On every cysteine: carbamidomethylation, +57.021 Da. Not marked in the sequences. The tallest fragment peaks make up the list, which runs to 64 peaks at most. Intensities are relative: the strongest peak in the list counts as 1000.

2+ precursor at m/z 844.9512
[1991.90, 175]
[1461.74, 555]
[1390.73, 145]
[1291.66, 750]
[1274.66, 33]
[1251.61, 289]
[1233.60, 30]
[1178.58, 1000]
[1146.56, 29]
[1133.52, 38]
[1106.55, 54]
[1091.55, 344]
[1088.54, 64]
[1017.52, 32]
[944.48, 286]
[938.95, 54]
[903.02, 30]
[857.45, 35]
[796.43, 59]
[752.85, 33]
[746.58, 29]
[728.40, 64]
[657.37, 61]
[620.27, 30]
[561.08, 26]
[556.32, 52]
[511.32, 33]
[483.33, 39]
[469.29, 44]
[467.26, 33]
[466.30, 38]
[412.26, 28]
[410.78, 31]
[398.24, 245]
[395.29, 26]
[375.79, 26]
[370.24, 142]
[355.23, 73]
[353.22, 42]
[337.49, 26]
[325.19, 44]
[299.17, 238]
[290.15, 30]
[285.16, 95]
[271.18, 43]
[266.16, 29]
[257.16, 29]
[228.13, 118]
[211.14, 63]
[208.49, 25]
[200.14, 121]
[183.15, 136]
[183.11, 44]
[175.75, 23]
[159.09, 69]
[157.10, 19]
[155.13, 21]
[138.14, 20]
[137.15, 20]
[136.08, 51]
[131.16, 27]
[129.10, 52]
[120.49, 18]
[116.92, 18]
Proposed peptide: LGGAVLSFSEATSSVQK(+8.01)
Confidence: near certain
Modified residues: a heavy SILAC label on K17 | Formula: C67[13C]6H121N17[15N]2O26 | Monoisotopic mass: 1687.8872 Da | Error: +0.4 ppm | Matched intensity: 60% | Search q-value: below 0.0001
Fragment matches:
[1991.90, 175] [?]
[1461.74, 555] [?]
[1390.73, 145] [y13]
[1291.66, 750] [y12]
[1274.66, 33] [?]
[1251.61, 289] [?]
[1233.60, 30] [?]
[1178.58, 1000] [y11]
[1146.56, 29] [?]
[1133.52, 38] [?]
[1106.55, 54] [?]
[1091.55, 344] [y10]
[1088.54, 64] [?]
[1017.52, 32] [?]
[944.48, 286] [y9]
[938.95, 54] [?]
[903.02, 30] [?]
[857.45, 35] [y8]
[796.43, 59] [?]
[752.85, 33] [?]
[746.58, 29] [?]
[728.40, 64] [y7]
[657.37, 61] [y6]
[620.27, 30] [?]
[561.08, 26] [?]
[556.32, 52] [y5]
[511.32, 33] [b6]
[483.33, 39] [a6]
[469.29, 44] [y4]
[467.26, 33] [?]
[466.30, 38] [?]
[412.26, 28] [?]
[410.78, 31] [?]
[398.24, 245] [b5]
[395.29, 26] [?]
[375.79, 26] [?]
[370.24, 142] [a5]
[355.23, 73] [?]
[353.22, 42] [?]
[337.49, 26] [?]
[325.19, 44] [?]
[299.17, 238] [b4]
[290.15, 30] [?]
[285.16, 95] [internal GGAV]
[271.18, 43] [a4]
[266.16, 29] [y2-NH3]
[257.16, 29] [?]
[228.13, 118] [b3]
[211.14, 63] [?]
[208.49, 25] [?]
[200.14, 121] [a3]
[183.15, 136] [?]
[183.11, 44] [?]
[175.75, 23] [?]
[159.09, 69] [?]
[157.10, 19] [?]
[155.13, 21] [y1]
[138.14, 20] [?]
[137.15, 20] [?]
[136.08, 51] [?]
[131.16, 27] [?]
[129.10, 52] [?]
[120.49, 18] [?]
[116.92, 18] [?]

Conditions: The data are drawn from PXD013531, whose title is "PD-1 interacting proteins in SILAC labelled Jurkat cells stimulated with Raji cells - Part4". The sample material stems from Homo sapiens. Experimental condition: strain: Jurkat T cells with heavy-labelled Raji B cells; material: PD-1-OST affinity-purified complexes from cell lysate; extract: Strep-Tactin affinity purification. The proteins underwent trypsin digestion. MS used: Orbitrap Fusion Lumos. Multiply charged fragments may be listed at their singly charged m/z, since the data were charge-deconvoluted.